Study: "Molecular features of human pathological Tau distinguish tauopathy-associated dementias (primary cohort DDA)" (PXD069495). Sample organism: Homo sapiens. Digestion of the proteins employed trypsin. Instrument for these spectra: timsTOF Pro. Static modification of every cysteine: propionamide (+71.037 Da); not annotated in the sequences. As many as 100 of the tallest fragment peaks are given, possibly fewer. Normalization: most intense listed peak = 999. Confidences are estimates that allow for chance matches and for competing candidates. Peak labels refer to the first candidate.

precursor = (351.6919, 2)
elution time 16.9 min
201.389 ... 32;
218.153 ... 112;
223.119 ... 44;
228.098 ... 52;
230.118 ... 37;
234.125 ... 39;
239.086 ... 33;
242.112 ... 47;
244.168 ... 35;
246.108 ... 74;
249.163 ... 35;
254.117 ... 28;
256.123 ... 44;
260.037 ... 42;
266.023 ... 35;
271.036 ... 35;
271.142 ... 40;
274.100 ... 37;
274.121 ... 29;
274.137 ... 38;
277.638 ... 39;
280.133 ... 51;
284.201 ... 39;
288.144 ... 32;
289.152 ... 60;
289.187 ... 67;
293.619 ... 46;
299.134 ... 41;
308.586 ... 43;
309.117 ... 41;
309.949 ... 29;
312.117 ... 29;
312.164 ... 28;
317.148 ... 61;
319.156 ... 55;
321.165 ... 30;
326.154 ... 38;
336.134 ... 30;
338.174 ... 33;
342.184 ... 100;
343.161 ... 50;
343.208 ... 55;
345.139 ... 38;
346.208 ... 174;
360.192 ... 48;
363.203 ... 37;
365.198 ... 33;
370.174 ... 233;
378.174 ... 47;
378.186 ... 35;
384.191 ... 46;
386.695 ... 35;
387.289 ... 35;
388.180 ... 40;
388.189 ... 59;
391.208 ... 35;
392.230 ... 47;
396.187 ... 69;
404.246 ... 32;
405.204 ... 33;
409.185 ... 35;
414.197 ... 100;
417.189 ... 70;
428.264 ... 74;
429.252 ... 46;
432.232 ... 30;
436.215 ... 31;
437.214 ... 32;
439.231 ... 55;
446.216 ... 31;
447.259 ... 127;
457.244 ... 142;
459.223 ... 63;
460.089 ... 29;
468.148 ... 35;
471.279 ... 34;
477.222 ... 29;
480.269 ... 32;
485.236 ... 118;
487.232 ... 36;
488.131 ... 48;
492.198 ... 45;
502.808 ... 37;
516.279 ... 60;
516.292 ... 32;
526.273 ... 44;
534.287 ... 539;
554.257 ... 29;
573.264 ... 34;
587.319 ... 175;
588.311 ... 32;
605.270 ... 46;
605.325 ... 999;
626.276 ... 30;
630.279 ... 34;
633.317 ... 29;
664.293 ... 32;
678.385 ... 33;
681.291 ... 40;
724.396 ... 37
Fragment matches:
218.153 → y2
289.187 → y3
346.208 → y4
447.259 → y5
534.287 → y6
605.325 → y7
414.197 → b5
485.236 → b6
429.252 → y5-H2O
516.279 → y6-H2O
587.319 → y7-H2O
396.187 → b5-H2O
457.244 → a6
228.098 → internal STG-H2O
246.108 → internal STG
317.148 → internal ASTG
Ranking: {"PASTGAAK": "very high, 99%"}
Modified residues: none; Precursor mass error: -2.2 ppm; Backbone bonds with an ion: 6 of 7; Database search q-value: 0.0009; Specificity: one end was not made by the enzyme; Residues the ladder does not order: A7-K8